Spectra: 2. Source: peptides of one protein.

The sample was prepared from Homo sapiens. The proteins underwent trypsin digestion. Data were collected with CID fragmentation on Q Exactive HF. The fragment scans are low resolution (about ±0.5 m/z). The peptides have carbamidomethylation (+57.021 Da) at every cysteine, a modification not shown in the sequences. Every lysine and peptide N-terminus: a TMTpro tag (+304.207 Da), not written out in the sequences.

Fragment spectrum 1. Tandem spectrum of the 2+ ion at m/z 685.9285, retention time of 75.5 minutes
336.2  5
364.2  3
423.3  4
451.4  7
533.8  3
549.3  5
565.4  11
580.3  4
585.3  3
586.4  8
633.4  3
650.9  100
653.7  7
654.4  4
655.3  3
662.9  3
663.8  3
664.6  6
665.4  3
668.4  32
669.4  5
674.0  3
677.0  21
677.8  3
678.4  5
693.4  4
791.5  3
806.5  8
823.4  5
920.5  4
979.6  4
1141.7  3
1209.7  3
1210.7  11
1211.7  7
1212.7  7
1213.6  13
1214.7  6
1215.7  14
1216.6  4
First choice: SSTLINK
Chance of being right: 99%
Next best: none in contention
Peak labels: [(677.0, "prec-H2O++"), (565.4, "y2"), (806.5, "b5"), (678.4, "y3"), (580.3, "b3"), (920.5, "b6"), (979.6, "y6"), (693.4, "b4"), (364.2, "a1"), (791.5, "y4")]

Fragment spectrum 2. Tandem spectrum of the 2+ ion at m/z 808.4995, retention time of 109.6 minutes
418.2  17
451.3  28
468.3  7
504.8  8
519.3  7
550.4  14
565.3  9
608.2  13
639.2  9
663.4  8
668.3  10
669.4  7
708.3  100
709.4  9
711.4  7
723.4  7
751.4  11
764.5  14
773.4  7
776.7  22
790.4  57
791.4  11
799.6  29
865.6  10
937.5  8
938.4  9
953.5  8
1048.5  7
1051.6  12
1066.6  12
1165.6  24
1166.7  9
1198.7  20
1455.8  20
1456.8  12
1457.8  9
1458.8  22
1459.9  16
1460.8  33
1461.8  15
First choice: LFGETTLVK
Chance of being right: 99%
Next best: none in contention
Peak labels: [(799.6, "prec-H2O++"), (451.3, "y1"), (1165.6, "b8"), (1198.7, "y8"), (418.2, "b1"), (550.4, "y2"), (764.5, "y4"), (1066.6, "b7"), (1051.6, "y7"), (751.4, "b4"), (865.6, "y5"), (565.3, "b2"), (1166.7, "b8 M+1"), (953.5, "b6"), (663.4, "y3"), (1048.5, "b7-H2O"), (723.4, "a4")]

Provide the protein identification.
Kinetochore-associated protein 1 (KNTC1, P50748).